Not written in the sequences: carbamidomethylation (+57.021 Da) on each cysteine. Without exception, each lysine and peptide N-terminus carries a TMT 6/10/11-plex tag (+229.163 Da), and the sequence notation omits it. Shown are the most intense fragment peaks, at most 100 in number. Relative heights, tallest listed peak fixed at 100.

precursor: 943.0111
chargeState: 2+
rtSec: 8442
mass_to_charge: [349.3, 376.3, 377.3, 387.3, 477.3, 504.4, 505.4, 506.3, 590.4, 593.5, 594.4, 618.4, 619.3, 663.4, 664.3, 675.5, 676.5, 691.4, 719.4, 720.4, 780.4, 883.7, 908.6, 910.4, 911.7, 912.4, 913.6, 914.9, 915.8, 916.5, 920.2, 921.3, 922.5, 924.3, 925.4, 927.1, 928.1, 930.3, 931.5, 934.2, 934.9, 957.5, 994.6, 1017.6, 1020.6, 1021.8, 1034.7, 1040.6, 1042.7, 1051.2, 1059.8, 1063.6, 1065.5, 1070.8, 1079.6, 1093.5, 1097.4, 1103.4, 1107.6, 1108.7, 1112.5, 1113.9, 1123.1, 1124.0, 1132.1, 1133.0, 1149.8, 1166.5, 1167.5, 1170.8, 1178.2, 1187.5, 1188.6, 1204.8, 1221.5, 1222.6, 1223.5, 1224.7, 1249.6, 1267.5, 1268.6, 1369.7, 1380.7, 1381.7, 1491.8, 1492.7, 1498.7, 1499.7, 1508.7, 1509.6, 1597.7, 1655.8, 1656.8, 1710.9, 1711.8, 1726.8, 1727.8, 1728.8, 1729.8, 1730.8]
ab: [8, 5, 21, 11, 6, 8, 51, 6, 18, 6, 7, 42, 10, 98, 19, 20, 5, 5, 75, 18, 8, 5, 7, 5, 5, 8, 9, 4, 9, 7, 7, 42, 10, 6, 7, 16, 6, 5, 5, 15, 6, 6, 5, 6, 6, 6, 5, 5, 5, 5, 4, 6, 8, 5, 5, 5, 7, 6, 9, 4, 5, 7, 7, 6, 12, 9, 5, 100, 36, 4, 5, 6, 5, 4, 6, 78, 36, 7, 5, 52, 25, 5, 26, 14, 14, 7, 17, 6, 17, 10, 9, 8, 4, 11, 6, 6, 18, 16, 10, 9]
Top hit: FQITPQYDFEVLR
Confidence in the match: secure, 99%
Mods: only the fixed ones
Elemental formula: C86[13C]4H134N19[15N]O24
Theoretical neutral mass: 1883.9984 Da
Explained intensity: 66%
Bond coverage: 10 of 12
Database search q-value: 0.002
Protein: Interleukin-10 receptor subunit beta (IL10RB, Q08334)
Location: 167-179
Organism: Homo sapiens
Peak identities: a1 349.3; b1 377.3; y3 387.3; a2 477.3; b2 505.4; b2 M+1 506.3; a3 590.4; b3 618.4; b3 M+1 619.3; y5 663.4; y5 M+1 664.3; a4 691.4; b4 719.4; b4 M+1 720.4; a6 916.5; y7-NH3 924.3; precursor-H2O^2 934.2; a7 1079.6; b7 1107.6; b7 M+1 1108.7; y9 1166.5; y9 M+1 1167.5; b8 1222.6; b8 M+1 1223.5; y10-H2O 1249.6; y10 1267.5; y10 M+1 1268.6; b9 1369.7; y11 1380.7; y11 M+1 1381.7; y12-NH3 1491.8; y12-NH3 M+1 1492.7; b10 1498.7; b10 M+1 1499.7; y12 1508.7; y12 M+1 1509.6; b11 1597.7; b12 1710.9; b12 M+1 1711.8

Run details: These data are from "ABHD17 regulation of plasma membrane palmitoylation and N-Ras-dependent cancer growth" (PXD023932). The sample derives from Homo sapiens. Conditions of this sample: strain: OCI-AML3; material: cells. The digesting enzyme was trypsin. Fragment ions were generated by CID. MS2 resolution: low (0.5 m/z tolerance).